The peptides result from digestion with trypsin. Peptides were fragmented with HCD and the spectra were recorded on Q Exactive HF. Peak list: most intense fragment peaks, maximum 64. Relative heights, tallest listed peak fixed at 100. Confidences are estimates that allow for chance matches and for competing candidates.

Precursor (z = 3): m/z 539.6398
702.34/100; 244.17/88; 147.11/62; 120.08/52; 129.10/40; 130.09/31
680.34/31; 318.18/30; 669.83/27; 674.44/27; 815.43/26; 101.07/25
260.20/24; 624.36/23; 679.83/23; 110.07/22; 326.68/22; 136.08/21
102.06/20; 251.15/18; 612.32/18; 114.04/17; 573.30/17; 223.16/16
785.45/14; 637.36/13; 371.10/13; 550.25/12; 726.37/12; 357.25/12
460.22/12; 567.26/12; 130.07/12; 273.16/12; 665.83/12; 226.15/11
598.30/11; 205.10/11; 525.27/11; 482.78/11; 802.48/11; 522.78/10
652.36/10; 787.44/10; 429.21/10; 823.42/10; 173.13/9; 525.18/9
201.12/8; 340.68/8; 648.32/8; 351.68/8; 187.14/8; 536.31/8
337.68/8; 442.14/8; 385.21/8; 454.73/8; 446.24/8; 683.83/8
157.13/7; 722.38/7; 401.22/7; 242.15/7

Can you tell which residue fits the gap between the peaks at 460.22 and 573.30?
A residue mass of 113.08, that of leucine or isoleucine (L/I), matches the observed gap of 113.08.

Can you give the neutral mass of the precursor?
From (m/z − 1.00728) × 3 we get 1615.898 Da.

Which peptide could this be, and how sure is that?
  TSRDIELQGFLIPK - 99%

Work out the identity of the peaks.
m/z 702.34: b6
m/z 244.17: y2
m/z 147.11: y1
m/z 120.08: Imm-F
m/z 129.10: y1-18
m/z 130.09: y1-17
m/z 318.18: internal GFL
m/z 815.43: b7
m/z 101.07: Imm-Q
m/z 102.06: Imm-E
m/z 573.30: b5
m/z 785.45: y7-17
m/z 357.25: y3
m/z 460.22: b4
m/z 226.15: y2-18
m/z 802.48: y7
m/z 787.44: a7
m/z 351.68: b6(2+)
m/z 446.24: internal LQGF

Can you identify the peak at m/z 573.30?
Ion b5 is the peak at m/z 573.30: the first 5 residues (TSRDI), charge 1+.

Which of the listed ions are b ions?
b4, b5, b6 and b7.

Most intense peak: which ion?
m/z: 702.34 | Ion: b6 | Description: the first 6 residues (TSRDIE), charge 1+